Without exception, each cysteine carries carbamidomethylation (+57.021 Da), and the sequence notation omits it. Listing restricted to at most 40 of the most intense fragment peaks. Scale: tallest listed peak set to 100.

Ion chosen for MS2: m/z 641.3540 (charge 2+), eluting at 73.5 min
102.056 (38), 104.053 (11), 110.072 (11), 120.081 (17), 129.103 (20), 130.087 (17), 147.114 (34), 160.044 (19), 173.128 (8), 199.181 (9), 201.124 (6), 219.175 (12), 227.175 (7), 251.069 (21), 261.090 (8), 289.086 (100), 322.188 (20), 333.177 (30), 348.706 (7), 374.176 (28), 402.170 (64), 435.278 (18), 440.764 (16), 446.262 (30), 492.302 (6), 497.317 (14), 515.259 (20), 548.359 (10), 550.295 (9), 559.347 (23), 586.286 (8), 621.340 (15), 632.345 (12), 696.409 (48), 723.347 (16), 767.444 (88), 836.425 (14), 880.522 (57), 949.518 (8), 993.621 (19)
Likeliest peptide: (fo)-MELLAHLLGEK - probable, 90%
Calculated monoisotopic mass: 1280.6799 Da
Matched intensity: 87%
Bond coverage: 9 of 10
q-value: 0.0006
Organism: Homo sapiens
Measured neutral mass: 1280.693 Da
Order not fixed by the main ion series: G9-E10
Peak labels:
102.056 38 Imm-E
104.053 11 Imm-M
110.072 11 Imm-H
120.081 17 unknown
129.103 20 y1-H2O
130.087 17 y1-NH3
147.114 34 y1
160.044 19 b1
173.128 8 unknown
199.181 9 internal LL-CO
201.124 6 unknown
219.175 12 unknown
227.175 7 internal LL
251.069 21 unknown
261.090 8 a2
289.086 100 b2
322.188 20 internal LAH
333.177 30 y3
348.706 7 y6++
374.176 28 a3
402.170 64 b3
435.278 18 unknown
440.764 16 y8++
446.262 30 y4
492.302 6 unknown
497.317 14 y9++
515.259 20 b4
548.359 10 unknown
550.295 9 unknown
559.347 23 y5
586.286 8 b5
621.340 15 unknown
632.345 12 prec-H2O++
696.409 48 y6
723.347 16 b6
767.444 88 y7
836.425 14 b7
880.522 57 y8
949.518 8 b8
993.621 19 y9

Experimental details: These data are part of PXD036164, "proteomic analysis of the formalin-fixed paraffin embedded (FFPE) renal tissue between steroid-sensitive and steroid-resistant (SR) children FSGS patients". Sample source (organism): Homo sapiens. Experimental condition: material: kidney biopsy, formalin-fixed paraffin-embedded; clinical group: focal segmental glomerulosclerosis (children). Digestion was done with trypsin. The fragmentation method was HCD, and the measurements were made on Q Exactive HF.